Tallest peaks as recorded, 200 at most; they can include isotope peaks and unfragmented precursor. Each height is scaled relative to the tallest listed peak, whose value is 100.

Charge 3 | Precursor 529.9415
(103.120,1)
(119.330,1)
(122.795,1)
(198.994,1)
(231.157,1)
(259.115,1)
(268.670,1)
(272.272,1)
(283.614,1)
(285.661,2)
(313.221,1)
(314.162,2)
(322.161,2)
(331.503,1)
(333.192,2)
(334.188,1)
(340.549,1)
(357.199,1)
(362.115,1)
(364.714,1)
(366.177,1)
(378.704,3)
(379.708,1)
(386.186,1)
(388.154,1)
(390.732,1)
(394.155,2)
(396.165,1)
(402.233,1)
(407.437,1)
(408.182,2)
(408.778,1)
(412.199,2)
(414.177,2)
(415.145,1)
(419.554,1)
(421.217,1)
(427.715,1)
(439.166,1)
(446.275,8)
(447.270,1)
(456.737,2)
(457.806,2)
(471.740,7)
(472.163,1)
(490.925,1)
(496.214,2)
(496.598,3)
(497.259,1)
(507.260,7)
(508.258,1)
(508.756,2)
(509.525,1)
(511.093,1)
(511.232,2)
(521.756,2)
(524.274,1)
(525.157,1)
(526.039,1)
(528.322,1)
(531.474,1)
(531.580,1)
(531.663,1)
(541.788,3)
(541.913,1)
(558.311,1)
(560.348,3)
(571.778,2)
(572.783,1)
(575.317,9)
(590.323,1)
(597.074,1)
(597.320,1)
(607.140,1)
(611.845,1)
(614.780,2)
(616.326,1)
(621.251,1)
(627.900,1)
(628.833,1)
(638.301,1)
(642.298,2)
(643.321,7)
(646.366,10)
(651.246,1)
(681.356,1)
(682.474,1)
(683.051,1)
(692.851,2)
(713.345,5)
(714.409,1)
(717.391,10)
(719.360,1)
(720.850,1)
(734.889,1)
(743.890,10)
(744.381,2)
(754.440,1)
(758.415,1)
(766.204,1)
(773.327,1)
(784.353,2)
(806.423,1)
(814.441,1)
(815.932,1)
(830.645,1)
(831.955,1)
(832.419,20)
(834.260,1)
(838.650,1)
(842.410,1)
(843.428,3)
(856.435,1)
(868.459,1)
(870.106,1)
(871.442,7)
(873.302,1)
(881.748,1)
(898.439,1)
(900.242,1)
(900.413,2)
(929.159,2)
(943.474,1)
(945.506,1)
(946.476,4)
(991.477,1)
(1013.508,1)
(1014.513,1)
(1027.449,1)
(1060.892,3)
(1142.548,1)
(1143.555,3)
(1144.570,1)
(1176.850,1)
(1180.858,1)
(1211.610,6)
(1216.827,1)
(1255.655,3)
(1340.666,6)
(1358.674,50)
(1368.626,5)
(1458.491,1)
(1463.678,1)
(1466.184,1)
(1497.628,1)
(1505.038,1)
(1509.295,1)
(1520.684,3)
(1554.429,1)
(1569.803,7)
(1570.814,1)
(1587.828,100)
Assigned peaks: 333.19 = y3, 446.28 = y4, 575.32 = y5, 646.37 = y6, 717.39 = y7, 832.42 = y8, 945.51 = y9, 541.79 = y10^2+, 1211.61 = y11, 1358.67 = y12, 743.89 = y13^2+, 643.32 = b5, 322.16 = b5^2+, 378.70 = b6^2+, 871.44 = b7, 471.74 = b8^2+, 1013.51 = b9, 507.26 = b9^2+, 1142.55 = b10, 571.78 = b10^2+, 1255.66 = b11, 1340.67 = y12-H2O, 734.89 = y13-H2O^2+, 427.72 = b7-NH3^2+, 524.27 = precursor-NH3^3+, 1587.83 = precursor, 366.18 = internal-HID, 414.18 = internal-FEH, 1014.51 = b9 13C
Peptide call: TKFEHIDAAEIASR
ID confidence: 99%
Modified residues: none | Calculated monoisotopic mass: 1586.8053 Da | Precursor mass error: -1.6 ppm | Cleavages seen: 11 of 13 | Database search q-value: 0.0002 | Precursor neutral mass: 1586.803 Da

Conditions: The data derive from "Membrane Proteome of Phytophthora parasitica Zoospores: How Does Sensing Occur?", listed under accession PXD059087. The sample originates from Phytophthora nicotianae. Sample conditions: material: zoospore flagella membrane fraction; time: zoospore stage; medium: V8 liquid medium, then 2% water agar for 7 days, zoospores released in water; extract: membrane-enriched (Mem-PER), SDS-PAGE gel band in-gel tryptic digest. Proteolytic enzyme: trypsin. Spectra from timsTOF Pro.